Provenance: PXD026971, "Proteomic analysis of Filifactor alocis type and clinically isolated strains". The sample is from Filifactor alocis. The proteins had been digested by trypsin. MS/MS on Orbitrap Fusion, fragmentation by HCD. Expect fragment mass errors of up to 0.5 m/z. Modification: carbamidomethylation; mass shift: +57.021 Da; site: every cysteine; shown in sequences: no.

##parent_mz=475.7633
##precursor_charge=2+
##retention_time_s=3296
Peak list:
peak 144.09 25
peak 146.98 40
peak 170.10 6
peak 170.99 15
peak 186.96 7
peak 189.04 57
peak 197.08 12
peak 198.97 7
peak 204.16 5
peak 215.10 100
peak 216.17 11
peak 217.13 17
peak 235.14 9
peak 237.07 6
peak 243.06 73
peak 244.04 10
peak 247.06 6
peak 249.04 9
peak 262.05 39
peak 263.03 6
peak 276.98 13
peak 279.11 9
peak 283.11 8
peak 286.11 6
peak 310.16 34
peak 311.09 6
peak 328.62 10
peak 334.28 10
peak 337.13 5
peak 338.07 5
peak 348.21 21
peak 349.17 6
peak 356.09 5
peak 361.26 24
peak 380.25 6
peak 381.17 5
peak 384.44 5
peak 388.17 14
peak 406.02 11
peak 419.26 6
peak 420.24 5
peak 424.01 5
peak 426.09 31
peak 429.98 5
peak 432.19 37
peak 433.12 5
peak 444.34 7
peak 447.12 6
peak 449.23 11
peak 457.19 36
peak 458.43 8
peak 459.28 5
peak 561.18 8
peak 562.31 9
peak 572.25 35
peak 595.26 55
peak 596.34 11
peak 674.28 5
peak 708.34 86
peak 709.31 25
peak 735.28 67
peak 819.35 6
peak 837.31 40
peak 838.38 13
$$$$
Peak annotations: y1 = 146.98, a2 = 215.10, b2 = 243.06, y2 = 262.05, b3 = 356.09, y3 = 361.26, y7^2 = 419.26, y4 = 432.19, y4 M+1 = 433.12, a5 = 562.31, b5-H2O = 572.25, y5 = 595.26, y5 M+1 = 596.34, y6 = 708.34, y6 M+1 = 709.31, y7-H2O = 819.35, y7 = 837.31, y7 M+1 = 838.38
Candidate: LELYAVDK, probability 99%
Molecular formula: C44H71N9O14
Calculated monoisotopic mass: 949.5120 Da
Explained intensity: 51%
Backbone bonds with an ion: 7 of 7
Taxon: Filifactor alocis
Observed mass: 949.512 Da
Residues the ladder does not order: none